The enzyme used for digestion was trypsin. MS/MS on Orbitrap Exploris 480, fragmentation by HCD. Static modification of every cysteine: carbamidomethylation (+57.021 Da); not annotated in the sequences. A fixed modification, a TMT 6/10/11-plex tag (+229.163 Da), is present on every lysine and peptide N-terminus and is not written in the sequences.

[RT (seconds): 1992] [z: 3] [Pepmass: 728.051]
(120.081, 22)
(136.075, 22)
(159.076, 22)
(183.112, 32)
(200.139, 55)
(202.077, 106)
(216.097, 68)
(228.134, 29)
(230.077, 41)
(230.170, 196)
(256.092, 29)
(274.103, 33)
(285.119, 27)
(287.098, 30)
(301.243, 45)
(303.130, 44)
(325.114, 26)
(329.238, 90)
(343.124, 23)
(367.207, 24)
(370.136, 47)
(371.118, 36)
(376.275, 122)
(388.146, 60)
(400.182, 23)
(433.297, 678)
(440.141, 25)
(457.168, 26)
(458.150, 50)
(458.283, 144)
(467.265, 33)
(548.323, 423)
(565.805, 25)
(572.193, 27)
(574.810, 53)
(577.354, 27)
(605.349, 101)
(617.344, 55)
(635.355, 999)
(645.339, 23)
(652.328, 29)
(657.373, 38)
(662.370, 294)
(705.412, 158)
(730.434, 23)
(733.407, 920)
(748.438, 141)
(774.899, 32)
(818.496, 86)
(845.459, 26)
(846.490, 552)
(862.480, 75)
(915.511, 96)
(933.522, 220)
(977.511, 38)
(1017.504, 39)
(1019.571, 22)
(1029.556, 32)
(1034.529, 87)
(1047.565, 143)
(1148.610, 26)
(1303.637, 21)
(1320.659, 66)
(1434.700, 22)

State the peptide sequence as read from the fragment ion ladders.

Precursor (3+) at m/z 728.051: neutral mass 2181.131 Da.

y ladder, starting at 19.018 for water plus a proton, read from the C-terminus:
y1 376.275: +357.257 = K(+229.16)
y2 433.297: +57.022 = G
y3 548.323: +115.026 = a mass that would fit D
y4 635.355: +87.032 = S
y5 748.438: +113.083 = L/I
y6 862.480: +114.042 = N
y7 977.511: +115.031 = D
y8 1034.529: +57.018 = G
MH+ minus the last y ion: 1147.61 = residues not identified by this step

b-ion series, N-terminus onward, starting at 1.007 (a proton):
b1 329.238: +328.231 = V with the terminal +229.16
b2 458.283: +129.045 = E
b3 605.349: +147.066 = F
b4 662.370: +57.021 = G
b5 733.407: +71.037 = A
b6 846.490: +113.083 = L/I
b7 933.522: +87.032 = S
b8 1047.565: +114.043 = N
b9 1148.610: +101.045 = T
b11 1320.659: +172.049 = a gap that could be D + G
b12 1434.700: +114.041 = N

These singly charged ions give only part of the sequence: VEFGALSNTGDNLS[gap 115.026]GK. L is written for L/I.

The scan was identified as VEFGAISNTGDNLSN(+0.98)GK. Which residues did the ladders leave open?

- N(+0.98): calculated 115.027, observed 115.026
The peptide's calculated mass is 2181.132 Da.

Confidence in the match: 0.99
Peak identities:
m/z 635.355: y_4
m/z 733.407: b_5
m/z 433.297: y_2
m/z 846.490: b_6
m/z 548.323: y_3
m/z 662.370: b_4
m/z 933.522: b_7
m/z 230.170: cleaved tag
m/z 705.412: a_5
m/z 458.283: b_2
m/z 1047.565: b_8
m/z 748.438: y_5
m/z 376.275: y_1
m/z 605.349: b_3
m/z 915.511: b_7-18
m/z 329.238: b_1
m/z 1034.529: y_8
m/z 818.496: a_6
m/z 862.480: y_6
m/z 216.097: internal NT
m/z 1320.659: b_11
m/z 388.146: internal NTGD
m/z 200.139: internal NL-28
m/z 617.344: y_4-18
m/z 301.243: a_1
m/z 303.130: internal SNT
m/z 230.077: internal DN
m/z 1017.504: y_8-17
m/z 977.511: y_7
m/z 274.103: internal TGD
m/z 1029.556: b_8-18
m/z 287.098: internal GDN
m/z 228.134: internal NL
m/z 256.092: internal TGD-18
m/z 577.354: a_3
m/z 285.119: internal SNT-18
m/z 1148.610: b_9
m/z 845.459: y_6-17
m/z 730.434: y_5-18
m/z 400.182: internal GDNL
m/z 1019.571: a_8
m/z 159.076: internal TG
m/z 1434.700: b_12
m/z 120.081: immonium F
m/z 1303.637: b_11-17